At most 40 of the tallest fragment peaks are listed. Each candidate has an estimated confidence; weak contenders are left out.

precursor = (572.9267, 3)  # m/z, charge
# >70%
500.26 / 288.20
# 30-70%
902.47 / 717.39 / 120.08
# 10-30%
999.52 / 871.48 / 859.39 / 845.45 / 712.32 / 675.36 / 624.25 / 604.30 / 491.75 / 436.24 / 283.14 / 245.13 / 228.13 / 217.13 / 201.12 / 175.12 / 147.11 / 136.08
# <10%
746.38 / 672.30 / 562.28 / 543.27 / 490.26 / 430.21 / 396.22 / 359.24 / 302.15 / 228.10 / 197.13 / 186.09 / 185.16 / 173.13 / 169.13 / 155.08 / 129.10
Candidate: DHGWQVSDC(cam)TAEALK (weak)
Assignments:
  129.10 y1-H2O+
  147.11 y1+
  624.25 b5+
Apparently also in the isolation window: FPGQLNSDLR (2+), giving y1+ 175.12, b2+ 245.13, y2+ 288.20, b3+ 302.15, b4+ 430.21, y4+ 490.26, y5+ 604.30, y6+ 717.39, y7+ 845.45, b8+ 859.39, y8+ 902.47, y9+ 999.52

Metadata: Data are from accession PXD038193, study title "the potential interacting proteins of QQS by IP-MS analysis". Derived from Arabidopsis thaliana. Sample details: material: anthers; time: flower stage 12-15; genotype: QQS overexpression (35S:QQS-Flag); extract: anti-FLAG immunoprecipitation. The digestion used trypsin. Mass spectrometer: LTQ. Fragmentation method: HCD.